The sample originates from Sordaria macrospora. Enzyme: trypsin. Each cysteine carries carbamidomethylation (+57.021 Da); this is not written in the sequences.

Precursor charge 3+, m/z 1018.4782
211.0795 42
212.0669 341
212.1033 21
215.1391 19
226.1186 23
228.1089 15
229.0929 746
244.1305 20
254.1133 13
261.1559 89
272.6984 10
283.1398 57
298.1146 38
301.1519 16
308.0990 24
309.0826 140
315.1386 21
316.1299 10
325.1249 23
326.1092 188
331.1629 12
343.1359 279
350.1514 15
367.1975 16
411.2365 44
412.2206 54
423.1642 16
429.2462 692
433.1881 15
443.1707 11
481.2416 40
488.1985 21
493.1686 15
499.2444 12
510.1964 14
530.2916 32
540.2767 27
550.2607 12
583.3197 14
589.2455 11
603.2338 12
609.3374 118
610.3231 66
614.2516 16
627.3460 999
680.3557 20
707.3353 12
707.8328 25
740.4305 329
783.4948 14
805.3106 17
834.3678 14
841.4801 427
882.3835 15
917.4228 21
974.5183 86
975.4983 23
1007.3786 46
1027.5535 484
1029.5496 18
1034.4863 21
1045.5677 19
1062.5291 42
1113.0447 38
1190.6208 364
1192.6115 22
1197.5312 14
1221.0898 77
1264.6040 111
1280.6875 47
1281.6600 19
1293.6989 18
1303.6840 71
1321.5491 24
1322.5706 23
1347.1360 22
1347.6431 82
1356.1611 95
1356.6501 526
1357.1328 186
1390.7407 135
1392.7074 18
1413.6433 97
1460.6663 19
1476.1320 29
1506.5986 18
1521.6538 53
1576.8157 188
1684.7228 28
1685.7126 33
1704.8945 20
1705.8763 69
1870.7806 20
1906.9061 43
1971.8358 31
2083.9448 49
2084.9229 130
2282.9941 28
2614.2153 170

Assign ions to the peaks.
261.1559 -> y2 | 429.2462 -> y4 | 530.2916 -> y5 | 627.3460 -> y6 | 740.4305 -> y7 | 841.4801 -> y8 | 1027.5535 -> y9 | 1190.6208 -> y10 | 1390.7407 -> y12 | 1576.8157 -> y13 | 1704.8945 -> y14 | 2614.2153 -> y23 | 1356.1611 -> y24++ | 229.0929 -> b2 | 343.1359 -> b3 | 614.2516 -> b6 | 244.1305 -> y2-NH3 | 411.2365 -> y4-H2O | 412.2206 -> y4-NH3 | 609.3374 -> y6-H2O | 610.3231 -> y6-NH3 | 1347.1360 -> y24-H2O++ | 1347.6431 -> y24-NH3++ | 211.0795 -> b2-H2O | 212.0669 -> b2-NH3 | 325.1249 -> b3-H2O | 326.1092 -> b3-NH3 | 423.1642 -> b4-NH3 | 510.1964 -> b5-NH3 | 315.1386 -> a3 | 212.1033 -> internal NP | 215.1391 -> internal TL | 283.1398 -> internal PAN | 331.1629 -> internal SDK | 350.1514 -> internal YW | 367.1975 -> internal PTPA | 481.2416 -> internal PTPAN | 488.1985 -> internal PSSSE | 589.2455 -> internal PSSSET

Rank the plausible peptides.
NNNPSSSETSESDKWSLYWTLPTPANK (firm)

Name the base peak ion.
At m/z 627.3460: y6, corresponding to the last 6 residues (PTPANK), charge 1+.

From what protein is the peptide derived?
Ski8 (SKI8, Q6URC5), residues 125 to 151; it is shared, with other genes numbering 1.

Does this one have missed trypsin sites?
It contains 1, located after K14.